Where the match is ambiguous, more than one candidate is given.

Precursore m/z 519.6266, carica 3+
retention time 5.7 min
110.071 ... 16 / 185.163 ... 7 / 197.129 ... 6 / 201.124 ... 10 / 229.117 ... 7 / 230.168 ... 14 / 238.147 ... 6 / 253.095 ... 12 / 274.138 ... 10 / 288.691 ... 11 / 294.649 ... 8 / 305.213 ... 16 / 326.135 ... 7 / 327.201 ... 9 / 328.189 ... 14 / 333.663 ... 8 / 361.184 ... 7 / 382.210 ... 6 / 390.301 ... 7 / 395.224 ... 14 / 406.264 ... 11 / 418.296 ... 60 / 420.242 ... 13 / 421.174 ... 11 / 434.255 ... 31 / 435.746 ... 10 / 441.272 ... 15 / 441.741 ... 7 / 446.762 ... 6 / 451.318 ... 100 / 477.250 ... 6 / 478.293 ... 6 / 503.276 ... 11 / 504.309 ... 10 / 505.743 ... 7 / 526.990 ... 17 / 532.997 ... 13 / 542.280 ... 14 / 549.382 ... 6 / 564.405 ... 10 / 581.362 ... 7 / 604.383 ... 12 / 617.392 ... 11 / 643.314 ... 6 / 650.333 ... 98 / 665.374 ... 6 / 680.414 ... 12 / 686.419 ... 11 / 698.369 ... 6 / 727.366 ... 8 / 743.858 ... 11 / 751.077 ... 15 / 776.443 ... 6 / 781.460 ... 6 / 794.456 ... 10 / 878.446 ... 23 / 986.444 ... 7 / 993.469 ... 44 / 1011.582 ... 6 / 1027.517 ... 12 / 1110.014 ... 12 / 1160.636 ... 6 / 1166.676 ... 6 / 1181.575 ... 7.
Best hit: [+304.2071]-DTEIDDLK[+304.2071]
Match probability: 99%
Molecular formula: C55[13C]14H115N11[15N]4O24
Calculated monoisotopic mass: 1555.8590 Da
Intensity explained: 37%
Peaks accounted for:
| m/z | ion |
|---|---|
| 451.318 | y1 |
| 564.405 | y2 |
| 794.456 | y4 |
| 420.242 | b1 |
| 650.333 | b3 |
| 878.446 | b5 |
| 993.469 | b6 |
| 776.443 | y4-H2O |
| 503.276 | b2-H2O |
| 305.213 | whole tag |

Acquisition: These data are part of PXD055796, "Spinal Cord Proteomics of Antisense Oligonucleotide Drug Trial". The origin of the sample is Homo sapiens. Conditions of this sample: run type: fraction series; material: spinal cord tissue; extract: high-pH reversed-phase peptide fraction; fraction: 43. Protease for the digest: trypsin. The peptide ions were fragmented by HCD; the mass spectrometer was Orbitrap Astral.